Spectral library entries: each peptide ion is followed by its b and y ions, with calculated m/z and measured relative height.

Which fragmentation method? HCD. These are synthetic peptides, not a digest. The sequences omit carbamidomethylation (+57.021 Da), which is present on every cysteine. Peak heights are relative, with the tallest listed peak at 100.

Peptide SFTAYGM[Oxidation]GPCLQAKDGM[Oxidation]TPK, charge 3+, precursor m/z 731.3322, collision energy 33
147.1128 10 = y1
235.1077 83 = b2
244.1656 75 = y2
336.1554 54 = b3
345.2133 16 = y3
407.1925 11 = b4
496.2475 3 = y9^2
549.2701 31 = y5
570.2559 4 = b5
627.2773 5 = b6
632.8049 5 = y11^2
664.2971 27 = y6
681.3312 39 = y12^2
709.8420 100 = y13^2
783.3597 24 = y14^2
792.3920 18 = y7
811.8704 87 = y15^2
863.4291 32 = y8
893.4020 41 = y16^2
928.9206 14 = y17^2
979.4445 20 = y18^2
991.4877 21 = y9
1104.5718 11 = y10
1361.6552 7 = y12
1418.6766 9 = y13

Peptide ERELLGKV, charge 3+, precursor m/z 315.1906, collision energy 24
118.0863 14 = y1
208.1004 5 = b3^2
208.6470 9 = y4^2
246.1812 15 = y2
286.1510 9 = b2
303.2027 100 = y3
415.1936 66 = b3
416.2867 53 = y4
528.2776 78 = b4

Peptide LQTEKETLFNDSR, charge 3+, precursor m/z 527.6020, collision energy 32
175.1190 21 = y1
242.1499 33 = b2
262.1510 43 = y2
319.6483 4 = y5^2
343.1976 3 = b3
377.1779 14 = y3
491.2209 58 = y4
555.2829 25 = y9^2
638.2892 100 = y5
670.3281 52 = y11^2
734.3574 10 = y12^2
751.3734 25 = y6
830.4254 17 = b7
852.4210 40 = y7
981.4636 39 = y8
1109.5586 9 = y9